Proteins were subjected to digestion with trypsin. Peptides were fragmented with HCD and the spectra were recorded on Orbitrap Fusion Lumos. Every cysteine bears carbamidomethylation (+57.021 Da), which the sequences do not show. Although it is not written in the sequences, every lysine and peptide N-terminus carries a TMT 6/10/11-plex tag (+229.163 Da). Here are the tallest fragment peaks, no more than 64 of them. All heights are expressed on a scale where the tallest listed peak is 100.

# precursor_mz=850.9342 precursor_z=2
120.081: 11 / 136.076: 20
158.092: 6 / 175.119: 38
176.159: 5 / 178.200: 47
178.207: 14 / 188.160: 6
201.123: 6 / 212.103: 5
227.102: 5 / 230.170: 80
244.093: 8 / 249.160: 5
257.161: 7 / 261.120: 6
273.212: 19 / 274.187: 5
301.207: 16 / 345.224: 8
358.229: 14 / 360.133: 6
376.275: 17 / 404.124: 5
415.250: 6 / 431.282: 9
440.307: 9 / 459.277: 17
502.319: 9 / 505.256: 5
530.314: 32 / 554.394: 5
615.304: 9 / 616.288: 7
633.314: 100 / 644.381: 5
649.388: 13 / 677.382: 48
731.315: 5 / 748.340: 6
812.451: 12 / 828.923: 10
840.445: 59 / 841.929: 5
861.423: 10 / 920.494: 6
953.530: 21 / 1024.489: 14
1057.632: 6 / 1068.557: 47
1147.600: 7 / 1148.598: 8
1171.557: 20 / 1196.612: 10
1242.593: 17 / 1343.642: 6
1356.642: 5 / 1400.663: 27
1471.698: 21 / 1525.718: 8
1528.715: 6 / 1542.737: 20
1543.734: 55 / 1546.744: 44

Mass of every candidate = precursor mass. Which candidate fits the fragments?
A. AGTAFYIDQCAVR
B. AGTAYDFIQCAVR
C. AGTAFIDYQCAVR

Candidate A, AGTAFYIDQCAVR. Matched b and y ions per candidate: 22 for A, 16 for B and 18 for C.

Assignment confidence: near certain
Peak assignments: 633.314 (y5), 230.170 (tag ion), 840.445 (b6), 677.382 (b5), 1068.557 (b8), 175.119 (y1), 530.314 (b4), 1400.663 (y12), 953.530 (b7), 1171.557 (y9), 136.076 (Imm-Y), 273.212 (a1), 459.277 (b3), 1242.593 (y10), 301.207 (b1), 1024.489 (y8), 358.229 (b2), 649.388 (a5), 812.451 (a6), 120.081 (Imm-F), 861.423 (y7), 1196.612 (b9), 502.319 (a4), 431.282 (a3), 244.093 (internal-DQ), 345.224 (y3), 616.288 (y5-NH3), 257.161 (y2-NH3), 158.092 (y1-NH3), 360.133 (internal-QCA), 748.340 (y6), 1343.642 (y11), 1356.642 (b10), 731.315 (y6-NH3), 505.256 (y4), 404.124 (internal-DQC), 841.929 (p-H2O 2+), 274.187 (y2)